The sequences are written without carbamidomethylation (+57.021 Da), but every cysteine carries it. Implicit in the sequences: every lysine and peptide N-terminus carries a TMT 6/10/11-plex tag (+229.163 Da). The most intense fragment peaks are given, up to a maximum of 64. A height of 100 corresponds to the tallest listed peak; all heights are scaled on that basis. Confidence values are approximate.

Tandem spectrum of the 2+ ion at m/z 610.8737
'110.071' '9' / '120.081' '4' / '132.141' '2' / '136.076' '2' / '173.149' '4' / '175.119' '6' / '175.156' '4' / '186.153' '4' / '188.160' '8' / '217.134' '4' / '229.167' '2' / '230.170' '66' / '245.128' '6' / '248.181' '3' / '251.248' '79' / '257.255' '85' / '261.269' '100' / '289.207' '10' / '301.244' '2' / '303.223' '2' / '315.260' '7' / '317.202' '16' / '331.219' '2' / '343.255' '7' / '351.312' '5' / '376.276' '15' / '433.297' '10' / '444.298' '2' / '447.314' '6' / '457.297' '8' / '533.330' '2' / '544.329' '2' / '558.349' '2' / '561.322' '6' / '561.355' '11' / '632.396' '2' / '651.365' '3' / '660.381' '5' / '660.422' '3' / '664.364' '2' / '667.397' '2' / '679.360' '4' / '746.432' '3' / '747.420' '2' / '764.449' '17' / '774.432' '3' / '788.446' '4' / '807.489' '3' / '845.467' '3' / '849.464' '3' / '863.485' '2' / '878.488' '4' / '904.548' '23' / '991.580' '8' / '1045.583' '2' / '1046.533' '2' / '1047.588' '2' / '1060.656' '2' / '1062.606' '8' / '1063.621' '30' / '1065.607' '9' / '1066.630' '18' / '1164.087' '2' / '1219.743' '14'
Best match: SPFVQGK
Confidence: near certain, 99%
Mods: only the fixed ones; Chemical formula: C51[13C]8H95N11[15N]2O14; Matched intensity: 27%; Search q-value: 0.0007; Stretches of unproven order: none
Marked peaks:
immonium F: 120.081
whole tag: 230.170
a1: 289.207
b1: 317.202
y1: 376.276
y2: 433.297
a3: 533.330
y3-NH3: 544.329
b3: 561.322
y3: 561.355
a4: 632.396
b4: 660.381
y4: 660.422
b5: 788.446
y5: 807.489
b6: 845.467
y6: 904.548

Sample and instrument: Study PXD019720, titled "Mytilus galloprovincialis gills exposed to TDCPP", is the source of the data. Taxonomy: Mytilus galloprovincialis. Conditions of this sample: run type: fraction series; material: gills; mixed conditions: control, solvent control (acetone) and TDCPP 10 µg/L at 7 and 28 days; extract: high pH reversed-phase peptide fraction; fraction: fraction 7. Protein digestion was performed with trypsin. Spectra were acquired on LTQ Orbitrap Elite.